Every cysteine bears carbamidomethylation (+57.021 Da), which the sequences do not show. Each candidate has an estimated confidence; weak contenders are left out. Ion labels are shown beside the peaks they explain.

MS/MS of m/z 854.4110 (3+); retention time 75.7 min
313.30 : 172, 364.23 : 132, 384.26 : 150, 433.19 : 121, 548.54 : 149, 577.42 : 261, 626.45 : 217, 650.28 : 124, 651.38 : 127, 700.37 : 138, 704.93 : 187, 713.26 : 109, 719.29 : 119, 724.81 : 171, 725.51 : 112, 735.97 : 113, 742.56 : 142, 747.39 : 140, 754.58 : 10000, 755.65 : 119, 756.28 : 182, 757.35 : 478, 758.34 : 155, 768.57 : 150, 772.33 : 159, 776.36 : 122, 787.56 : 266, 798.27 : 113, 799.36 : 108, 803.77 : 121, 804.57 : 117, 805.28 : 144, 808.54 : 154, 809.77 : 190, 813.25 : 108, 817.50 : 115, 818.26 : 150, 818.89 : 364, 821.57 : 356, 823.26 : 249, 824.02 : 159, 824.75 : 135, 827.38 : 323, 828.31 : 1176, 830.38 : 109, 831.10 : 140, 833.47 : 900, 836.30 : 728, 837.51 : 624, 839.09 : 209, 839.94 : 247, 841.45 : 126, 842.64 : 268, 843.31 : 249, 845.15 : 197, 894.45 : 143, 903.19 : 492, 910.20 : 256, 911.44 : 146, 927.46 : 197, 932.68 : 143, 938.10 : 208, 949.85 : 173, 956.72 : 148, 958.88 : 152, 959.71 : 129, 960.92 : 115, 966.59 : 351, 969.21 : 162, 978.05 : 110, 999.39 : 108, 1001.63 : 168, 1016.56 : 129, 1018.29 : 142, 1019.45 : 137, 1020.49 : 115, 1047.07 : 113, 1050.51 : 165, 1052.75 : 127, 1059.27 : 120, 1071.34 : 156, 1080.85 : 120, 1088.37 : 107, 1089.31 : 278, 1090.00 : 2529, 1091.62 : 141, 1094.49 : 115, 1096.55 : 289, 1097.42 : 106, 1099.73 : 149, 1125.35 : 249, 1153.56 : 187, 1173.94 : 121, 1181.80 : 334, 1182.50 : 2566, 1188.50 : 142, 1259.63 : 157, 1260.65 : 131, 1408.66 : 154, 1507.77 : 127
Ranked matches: unknown
Neutral mass: 2560.211 Da

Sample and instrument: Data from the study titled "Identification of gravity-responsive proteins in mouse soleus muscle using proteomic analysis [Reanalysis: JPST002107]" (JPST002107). The sample under study is from Mus musculus. Sample details: strain: C57BL/6J; material: soleus muscle; treatment: hypergravity. Peptides were produced with trypsin as the protease. MS instrument: LTQ Orbitrap Elite. Fragment masses are of low resolution, good to about 0.5 m/z.